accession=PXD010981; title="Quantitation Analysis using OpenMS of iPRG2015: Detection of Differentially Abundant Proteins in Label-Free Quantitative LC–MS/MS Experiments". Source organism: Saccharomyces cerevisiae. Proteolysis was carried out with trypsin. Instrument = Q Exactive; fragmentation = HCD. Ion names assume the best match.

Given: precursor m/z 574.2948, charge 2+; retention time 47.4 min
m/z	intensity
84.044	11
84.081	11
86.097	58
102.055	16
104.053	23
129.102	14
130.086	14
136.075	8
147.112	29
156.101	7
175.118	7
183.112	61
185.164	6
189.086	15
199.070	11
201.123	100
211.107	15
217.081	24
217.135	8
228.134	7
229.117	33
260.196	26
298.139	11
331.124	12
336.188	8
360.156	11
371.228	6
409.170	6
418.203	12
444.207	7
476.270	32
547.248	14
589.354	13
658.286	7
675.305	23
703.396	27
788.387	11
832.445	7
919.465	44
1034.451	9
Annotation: 201.123 a2 | 86.097 imm. L/I | 919.465 y8 | 229.117 b2 | 476.270 y4 | 147.112 y1 | 703.396 y6 | 260.196 y2 | 217.081 internal-SE | 102.055 a1 | 189.086 internal-SE-CO | 211.107 b2-H2O | 130.086 y1-NH3 | 129.102 y1-H2O | 589.354 y5 | 331.124 internal-SEN | 84.044 imm. E-H2O | 199.070 internal-SE-H2O | 298.139 b3-H2O | 84.081 imm. K-NH3 | 228.134 internal-NL | 832.445 y7 | 444.207 internal-SENL | 371.228 y3-H2O
Best hit: EVSENLSEIK
Certainty: 99%
Lower-ranked matches: none found
Calculated monoisotopic mass: 1146.5768 Da | Precursor mass error: -1.6 ppm | Bonds covered: 7 of 9 | Source protein: Ribosomal RNA-processing protein 15 (RRP15, Q06511) | Taxon: Saccharomyces cerevisiae | Measured neutral mass: 1146.575 Da | Residues whose order the peaks leave open: E1-V2, S7-E8